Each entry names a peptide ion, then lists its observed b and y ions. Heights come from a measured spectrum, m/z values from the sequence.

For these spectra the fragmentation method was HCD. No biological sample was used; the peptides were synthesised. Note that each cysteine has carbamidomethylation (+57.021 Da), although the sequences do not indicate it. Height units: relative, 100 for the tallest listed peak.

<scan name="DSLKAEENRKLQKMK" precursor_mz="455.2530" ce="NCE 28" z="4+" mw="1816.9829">
<msms>
<Peak moz="147.113" intensity="42.5" label="y1"/>
<Peak moz="203.066" intensity="17.2" label="b2"/>
<Peak moz="324.199" intensity="4.2" label="y5 2+"/>
<Peak moz="349.215" intensity="76.9" label="y8 3+"/>
<Peak moz="392.229" intensity="22.3" label="y9 3+"/>
<Peak moz="435.243" intensity="7.9" label="y10 3+"/>
<Peak moz="444.245" intensity="6.3" label="b4"/>
<Peak moz="458.922" intensity="41.0" label="y11 3+"/>
<Peak moz="501.621" intensity="88.2" label="y12 3+"/>
<Peak moz="514.286" intensity="10.7" label="b13 3+"/>
<Peak moz="523.319" intensity="15.5" label="y8 2+"/>
<Peak moz="534.307" intensity="10.2" label="y4"/>
<Peak moz="539.315" intensity="100.0" label="y13 3+"/>
<Peak moz="557.966" intensity="30.0" label="b14 3+"/>
<Peak moz="568.326" intensity="51.3" label="y14 3+"/>
<Peak moz="586.307" intensity="6.0" label="b10 2+"/>
<Peak moz="587.840" intensity="9.9" label="y9 2+"/>
<Peak moz="652.361" intensity="6.8" label="y10 2+"/>
<Peak moz="687.880" intensity="47.9" label="y11 2+"/>
<Peak moz="751.927" intensity="6.2" label="y12 2+"/>
<Peak moz="773.368" intensity="9.6" label="b7"/>
</msms>
</scan>

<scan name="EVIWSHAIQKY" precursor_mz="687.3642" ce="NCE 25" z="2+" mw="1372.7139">
<msms>
<Peak moz="182.081" intensity="15.9" label="y1"/>
<Peak moz="229.118" intensity="82.9" label="b2"/>
<Peak moz="310.176" intensity="62.9" label="y2"/>
<Peak moz="342.202" intensity="35.8" label="b3"/>
<Peak moz="438.235" intensity="22.5" label="y3"/>
<Peak moz="516.767" intensity="33.7" label="y8 2+"/>
<Peak moz="528.282" intensity="11.9" label="b4"/>
<Peak moz="551.319" intensity="11.2" label="y4"/>
<Peak moz="573.309" intensity="97.8" label="y9 2+"/>
<Peak moz="596.827" intensity="20.3" label="b10 2+"/>
<Peak moz="615.314" intensity="4.0" label="b5"/>
<Peak moz="622.356" intensity="17.9" label="y5"/>
<Peak moz="622.843" intensity="11.7" label="y10 2+"/>
<Peak moz="752.373" intensity="9.8" label="b6"/>
<Peak moz="759.415" intensity="33.3" label="y6"/>
<Peak moz="823.410" intensity="24.9" label="b7"/>
<Peak moz="846.447" intensity="72.8" label="y7"/>
<Peak moz="936.494" intensity="48.9" label="b8"/>
<Peak moz="1032.526" intensity="100.0" label="y8"/>
<Peak moz="1064.552" intensity="78.3" label="b9"/>
<Peak moz="1145.610" intensity="38.1" label="y9"/>
</msms>
</scan>

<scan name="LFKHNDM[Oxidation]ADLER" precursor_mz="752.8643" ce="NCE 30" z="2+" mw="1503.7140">
<msms>
<Peak moz="175.119" intensity="21.5" label="y1"/>
<Peak moz="261.160" intensity="8.3" label="b2"/>
<Peak moz="389.255" intensity="5.6" label="b3"/>
<Peak moz="417.246" intensity="43.4" label="y3"/>
<Peak moz="526.314" intensity="4.9" label="b4"/>
<Peak moz="558.741" intensity="80.9" label="y9 2+"/>
<Peak moz="603.310" intensity="5.2" label="y5"/>
<Peak moz="622.788" intensity="100.0" label="y10 2+"/>
<Peak moz="640.357" intensity="5.6" label="b5"/>
<Peak moz="696.322" intensity="22.6" label="y11 2+"/>
<Peak moz="750.345" intensity="26.3" label="y6"/>
<Peak moz="755.383" intensity="14.4" label="b6"/>
<Peak moz="865.372" intensity="17.3" label="y7"/>
<Peak moz="979.415" intensity="59.6" label="y8"/>
<Peak moz="1088.483" intensity="14.3" label="b9"/>
<Peak moz="1116.474" intensity="71.7" label="y9"/>
<Peak moz="1244.569" intensity="5.6" label="y10"/>
</msms>
</scan>

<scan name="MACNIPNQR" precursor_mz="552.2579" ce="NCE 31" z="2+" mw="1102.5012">
<msms>
<Peak moz="175.119" intensity="12.1" label="y1"/>
<Peak moz="203.085" intensity="7.2" label="b2"/>
<Peak moz="363.116" intensity="8.3" label="b3"/>
<Peak moz="417.220" intensity="5.0" label="y3"/>
<Peak moz="451.219" intensity="2.4" label="y7 2+"/>
<Peak moz="477.158" intensity="7.2" label="b4"/>
<Peak moz="514.273" intensity="100.0" label="y4"/>
<Peak moz="590.242" intensity="5.6" label="b5"/>
<Peak moz="627.357" intensity="11.0" label="y5"/>
<Peak moz="741.400" intensity="28.4" label="y6"/>
<Peak moz="901.431" intensity="17.0" label="y7"/>
<Peak moz="972.468" intensity="6.1" label="y8"/>
</msms>
</scan>

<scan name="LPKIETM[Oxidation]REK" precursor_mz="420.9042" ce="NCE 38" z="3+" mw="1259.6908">
<msms>
<Peak moz="147.113" intensity="28.3" label="y1"/>
<Peak moz="211.144" intensity="20.1" label="b2"/>
<Peak moz="276.155" intensity="7.5" label="y2"/>
<Peak moz="339.239" intensity="100.0" label="b3"/>
<Peak moz="340.673" intensity="13.8" label="y5 2+"/>
<Peak moz="405.195" intensity="15.6" label="y6 2+"/>
<Peak moz="415.228" intensity="9.6" label="b7 2+"/>
<Peak moz="432.257" intensity="30.5" label="y3"/>
<Peak moz="452.323" intensity="3.4" label="b4"/>
<Peak moz="461.737" intensity="77.1" label="y7 2+"/>
<Peak moz="525.784" intensity="85.6" label="y8 2+"/>
<Peak moz="574.311" intensity="52.8" label="y9 2+"/>
<Peak moz="579.292" intensity="17.3" label="y4"/>
<Peak moz="680.340" intensity="63.7" label="y5"/>
<Peak moz="809.382" intensity="100.0" label="y6"/>
<Peak moz="922.466" intensity="97.3" label="y7"/>
<Peak moz="1050.561" intensity="11.7" label="y8"/>
</msms>
</scan>

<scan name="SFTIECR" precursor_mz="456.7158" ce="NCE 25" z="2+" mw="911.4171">
<msms>
<Peak moz="175.119" intensity="2.5" label="y1"/>
<Peak moz="235.108" intensity="26.9" label="b2"/>
<Peak moz="289.142" intensity="4.6" label="y4 2+"/>
<Peak moz="335.150" intensity="7.9" label="y2"/>
<Peak moz="336.155" intensity="10.1" label="b3"/>
<Peak moz="339.666" intensity="6.7" label="y5 2+"/>
<Peak moz="413.200" intensity="1.6" label="y6 2+"/>
<Peak moz="449.239" intensity="0.4" label="b4"/>
<Peak moz="464.192" intensity="43.2" label="y3"/>
<Peak moz="577.276" intensity="35.6" label="y4"/>
<Peak moz="578.282" intensity="6.4" label="b5"/>
<Peak moz="678.324" intensity="100.0" label="y5"/>
<Peak moz="825.392" intensity="0.4" label="y6"/>
</msms>
</scan>

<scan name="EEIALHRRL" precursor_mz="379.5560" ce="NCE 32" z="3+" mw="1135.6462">
<msms>
<Peak moz="132.102" intensity="60.9" label="y1"/>
<Peak moz="288.203" intensity="3.8" label="y2"/>
<Peak moz="291.185" intensity="17.6" label="y4 2+"/>
<Peak moz="347.727" intensity="14.8" label="y5 2+"/>
<Peak moz="383.246" intensity="100.0" label="y6 2+"/>
<Peak moz="439.788" intensity="34.8" label="y7 2+"/>
<Peak moz="503.283" intensity="1.6" label="b8 2+"/>
<Peak moz="504.309" intensity="5.5" label="y8 2+"/>
</msms>
</scan>

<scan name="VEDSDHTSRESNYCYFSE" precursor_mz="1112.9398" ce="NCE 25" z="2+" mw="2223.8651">
<msms>
<Peak moz="235.092" intensity="9.5" label="y2"/>
<Peak moz="382.161" intensity="13.3" label="y3"/>
<Peak moz="545.224" intensity="13.8" label="y4"/>
<Peak moz="683.263" intensity="17.4" label="b6"/>
<Peak moz="705.255" intensity="16.0" label="y5"/>
<Peak moz="760.816" intensity="14.8" label="b13 2+"/>
<Peak moz="840.341" intensity="9.6" label="y13 2+"/>
<Peak moz="840.831" intensity="82.5" label="b14 2+"/>
<Peak moz="868.318" intensity="10.8" label="y6"/>
<Peak moz="922.363" intensity="100.0" label="b15 2+"/>
<Peak moz="995.897" intensity="86.0" label="b16 2+"/>
<Peak moz="998.884" intensity="11.5" label="y16 2+"/>
<Peak moz="1039.413" intensity="42.1" label="b17 2+"/>
<Peak moz="1357.562" intensity="8.9" label="b12"/>
<Peak moz="1441.569" intensity="9.8" label="y11"/>
<Peak moz="1520.625" intensity="27.9" label="b13"/>
<Peak moz="1542.617" intensity="7.9" label="y12"/>
</msms>
</scan>

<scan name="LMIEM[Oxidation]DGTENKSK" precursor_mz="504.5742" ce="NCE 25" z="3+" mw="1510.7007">
<msms>
<Peak moz="147.113" intensity="1.4" label="y1"/>
<Peak moz="234.145" intensity="1.6" label="y2"/>
<Peak moz="245.132" intensity="14.9" label="b2"/>
<Peak moz="358.216" intensity="0.8" label="b3"/>
<Peak moz="362.240" intensity="0.4" label="y3"/>
<Peak moz="382.201" intensity="3.2" label="y7 2+"/>
<Peak moz="439.714" intensity="0.4" label="y8 2+"/>
<Peak moz="476.283" intensity="1.3" label="y4"/>
<Peak moz="487.258" intensity="0.3" label="b4"/>
<Peak moz="513.232" intensity="6.3" label="y9 2+"/>
<Peak moz="577.753" intensity="15.9" label="y10 2+"/>
<Peak moz="605.325" intensity="1.3" label="y5"/>
<Peak moz="634.294" intensity="100.0" label="b5"/>
<Peak moz="634.295" intensity="100.0" label="y11 2+"/>
<Peak moz="699.816" intensity="34.7" label="y12 2+"/>
<Peak moz="706.373" intensity="0.8" label="y6"/>
<Peak moz="749.321" intensity="0.4" label="b6"/>
<Peak moz="763.394" intensity="3.5" label="y7"/>
<Peak moz="878.421" intensity="2.2" label="y8"/>
<Peak moz="1025.457" intensity="2.6" label="y9"/>
<Peak moz="1154.499" intensity="1.1" label="y10"/>
</msms>
</scan>

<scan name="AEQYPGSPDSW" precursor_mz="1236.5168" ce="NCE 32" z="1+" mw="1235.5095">
<msms>
<Peak moz="201.087" intensity="6.7" label="b2"/>
<Peak moz="205.097" intensity="3.6" label="y1"/>
<Peak moz="292.129" intensity="13.6" label="y2"/>
<Peak moz="329.146" intensity="27.7" label="b3"/>
<Peak moz="407.156" intensity="2.3" label="y3"/>
<Peak moz="492.209" intensity="8.3" label="b4"/>
<Peak moz="504.209" intensity="47.2" label="y4"/>
<Peak moz="589.262" intensity="1.6" label="b5"/>
<Peak moz="591.241" intensity="11.5" label="y5"/>
<Peak moz="648.262" intensity="1.9" label="y6"/>
<Peak moz="733.315" intensity="7.5" label="b7"/>
<Peak moz="745.315" intensity="100.0" label="y7"/>
<Peak moz="908.378" intensity="15.4" label="y8"/>
</msms>
</scan>

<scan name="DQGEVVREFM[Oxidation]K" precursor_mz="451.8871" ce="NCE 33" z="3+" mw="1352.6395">
<msms>
<Peak moz="147.113" intensity="81.4" label="y1"/>
<Peak moz="244.093" intensity="35.4" label="b2"/>
<Peak moz="294.148" intensity="8.6" label="y2"/>
<Peak moz="301.114" intensity="3.5" label="b3"/>
<Peak moz="363.684" intensity="20.4" label="y5 2+"/>
<Peak moz="413.218" intensity="77.8" label="y6 2+"/>
<Peak moz="441.217" intensity="5.4" label="y3"/>
<Peak moz="462.752" intensity="46.3" label="y7 2+"/>
<Peak moz="527.273" intensity="12.6" label="y8 2+"/>
<Peak moz="555.784" intensity="100.0" label="y9 2+"/>
<Peak moz="726.360" intensity="5.7" label="y5"/>
<Peak moz="825.429" intensity="7.6" label="y6"/>
<Peak moz="924.497" intensity="4.1" label="y7"/>
</msms>
</scan>